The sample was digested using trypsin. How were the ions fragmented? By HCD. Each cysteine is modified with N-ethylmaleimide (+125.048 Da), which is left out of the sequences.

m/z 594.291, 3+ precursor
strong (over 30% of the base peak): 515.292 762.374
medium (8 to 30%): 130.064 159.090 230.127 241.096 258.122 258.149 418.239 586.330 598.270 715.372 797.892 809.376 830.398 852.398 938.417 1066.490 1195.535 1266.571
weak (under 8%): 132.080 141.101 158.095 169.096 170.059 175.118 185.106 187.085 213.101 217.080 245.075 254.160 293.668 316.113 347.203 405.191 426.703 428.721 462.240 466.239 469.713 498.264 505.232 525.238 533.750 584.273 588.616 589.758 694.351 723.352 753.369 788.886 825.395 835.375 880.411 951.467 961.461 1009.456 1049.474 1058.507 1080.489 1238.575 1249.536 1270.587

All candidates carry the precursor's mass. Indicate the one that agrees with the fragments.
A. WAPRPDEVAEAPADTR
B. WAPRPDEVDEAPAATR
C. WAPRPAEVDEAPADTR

WAPRPDEVDEAPAATR, candidate B. Matched b and y fragment ions: 13 for A, 23 for B and 7 for C.

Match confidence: very high
Peak labels: internal-AP-CO at 141.101, imm W at 159.090, internal-AP at 169.096, y1+ at 175.118, internal-DE-CO at 217.080, a2+ at 230.127, internal-DE at 245.075, internal-PR at 254.160, b2+ at 258.122, y5++ at 258.149, y6++ at 293.668, internal-DEA at 316.113, y3+ at 347.203, y4+ at 418.239, b7++ at 426.703, internal-PRPD at 466.239, y5-NH3+ at 498.264, y5+ at 515.292, b9-NH3++ at 525.238, b9++ at 533.750, y6+ at 586.330, p-NH3+++ at 588.616, b10-NH3++ at 589.758, b10++ at 598.270, internal-PRPDEV at 694.351, y7+ at 715.372, b6+ at 723.352, y14++ at 762.374, y15-H2O++ at 788.886, y15++ at 797.892, y8+ at 830.398, b7-NH3+ at 835.375, b7+ at 852.398, b8+ at 951.467, b9-NH3+ at 1049.474, y10+ at 1058.507, b9+ at 1066.490, b10+ at 1195.535, a11+ at 1238.575, b11-NH3+ at 1249.536, b11+ at 1266.571, y12+ at 1270.587